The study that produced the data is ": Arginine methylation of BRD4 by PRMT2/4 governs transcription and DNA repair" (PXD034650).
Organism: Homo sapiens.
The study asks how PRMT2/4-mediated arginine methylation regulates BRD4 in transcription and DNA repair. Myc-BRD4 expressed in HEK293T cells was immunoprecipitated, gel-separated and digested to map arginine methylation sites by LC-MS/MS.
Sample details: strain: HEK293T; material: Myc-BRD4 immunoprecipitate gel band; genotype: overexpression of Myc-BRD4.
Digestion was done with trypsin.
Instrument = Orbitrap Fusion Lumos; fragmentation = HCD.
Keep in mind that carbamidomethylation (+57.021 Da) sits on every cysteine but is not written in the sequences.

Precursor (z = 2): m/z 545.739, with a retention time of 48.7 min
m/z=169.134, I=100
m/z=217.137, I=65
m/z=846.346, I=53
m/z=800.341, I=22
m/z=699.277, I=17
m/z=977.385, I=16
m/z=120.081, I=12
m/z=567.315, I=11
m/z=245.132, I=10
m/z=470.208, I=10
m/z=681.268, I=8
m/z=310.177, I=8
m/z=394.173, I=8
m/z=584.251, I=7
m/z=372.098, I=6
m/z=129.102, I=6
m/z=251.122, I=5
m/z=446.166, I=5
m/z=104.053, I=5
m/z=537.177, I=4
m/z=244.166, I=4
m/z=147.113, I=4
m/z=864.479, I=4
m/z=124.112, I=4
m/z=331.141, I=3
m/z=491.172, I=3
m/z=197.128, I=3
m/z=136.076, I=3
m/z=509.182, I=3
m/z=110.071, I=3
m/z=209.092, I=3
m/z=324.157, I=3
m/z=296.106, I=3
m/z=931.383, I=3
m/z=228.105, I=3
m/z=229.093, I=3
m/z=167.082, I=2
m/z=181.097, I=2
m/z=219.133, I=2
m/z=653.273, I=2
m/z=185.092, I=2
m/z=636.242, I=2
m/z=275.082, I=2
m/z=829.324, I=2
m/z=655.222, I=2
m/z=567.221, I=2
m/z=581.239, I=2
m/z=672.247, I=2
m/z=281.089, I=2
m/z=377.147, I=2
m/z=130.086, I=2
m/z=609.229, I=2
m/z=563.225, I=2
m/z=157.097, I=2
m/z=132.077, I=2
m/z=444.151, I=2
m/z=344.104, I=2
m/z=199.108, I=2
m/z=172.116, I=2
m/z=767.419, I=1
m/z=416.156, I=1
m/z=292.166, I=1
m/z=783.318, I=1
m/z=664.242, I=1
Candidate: LMFS(fo)NCYK (90%)
Mods: formylation on S4 | Elemental formula: C48H71N11O14S2 | Theoretical neutral mass: 1089.4623 Da | Share of listed intensity explained: 50% | Bond coverage: 7 of 7 | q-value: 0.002 | Neutral mass: 1089.463 Da | Order not shown by the fragments: none
Annotated peaks:
| m/z | ion |
|---|---|
| 104.05 | immonium M |
| 120.08 | immonium F |
| 129.10 | y1-H2O |
| 130.09 | y1-NH3 |
| 136.08 | immonium Y |
| 147.11 | y1 |
| 217.14 | a2 |
| 245.13 | b2 |
| 275.08 | int NC |
| 292.17 | y2-H2O |
| 310.18 | y2 |
| 377.15 | int FS(fo)N |
| 470.21 | y3 |
| 537.18 | int FS(fo)NC |
| 567.22 | y4-NH3 |
| 584.25 | y4 |
| 681.27 | y5-H2O |
| 699.28 | y5 |
| 829.32 | y6-NH3 |
| 846.35 | y6 |
| 977.39 | y7 |